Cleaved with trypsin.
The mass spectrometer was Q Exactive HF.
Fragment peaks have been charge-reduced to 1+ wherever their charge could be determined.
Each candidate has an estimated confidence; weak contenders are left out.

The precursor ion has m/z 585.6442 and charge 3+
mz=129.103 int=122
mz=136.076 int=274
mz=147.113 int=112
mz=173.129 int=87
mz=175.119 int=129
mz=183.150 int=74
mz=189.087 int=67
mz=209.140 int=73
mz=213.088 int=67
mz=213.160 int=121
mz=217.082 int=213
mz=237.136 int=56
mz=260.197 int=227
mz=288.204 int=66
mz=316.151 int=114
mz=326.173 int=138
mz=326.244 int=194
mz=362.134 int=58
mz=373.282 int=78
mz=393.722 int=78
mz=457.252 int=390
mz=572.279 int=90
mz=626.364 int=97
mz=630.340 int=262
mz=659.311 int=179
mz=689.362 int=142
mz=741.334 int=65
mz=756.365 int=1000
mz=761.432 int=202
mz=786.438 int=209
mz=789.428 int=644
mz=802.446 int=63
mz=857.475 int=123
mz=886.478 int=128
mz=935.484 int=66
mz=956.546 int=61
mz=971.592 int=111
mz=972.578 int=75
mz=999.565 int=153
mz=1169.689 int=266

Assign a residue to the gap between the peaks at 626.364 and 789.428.
The spacing of 163.064 matches tyrosine (Y), whose residue mass is 163.063.

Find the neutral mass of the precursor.
By the relation M = (m/z − 1.00728) × 3, M is 1753.911 Da.

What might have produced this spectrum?
ALRPTSYPIPSDGPAGR, 99%

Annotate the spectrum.
imm Y (136.076), y1 (175.119), int(TS) (189.087), y5 (457.252), y6 (572.279), b6 (626.364), y7 (659.311), y8 (756.365), a7 (761.432), b7 (789.428), b8 (886.478), b9 (999.565)

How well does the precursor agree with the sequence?
Computed m/z 585.6443, giving -0.2 ppm error.

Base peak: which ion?
m/z: 756.365 | Ion: y8 | Description: the last 8 residues (PSDGPAGR), charge 1+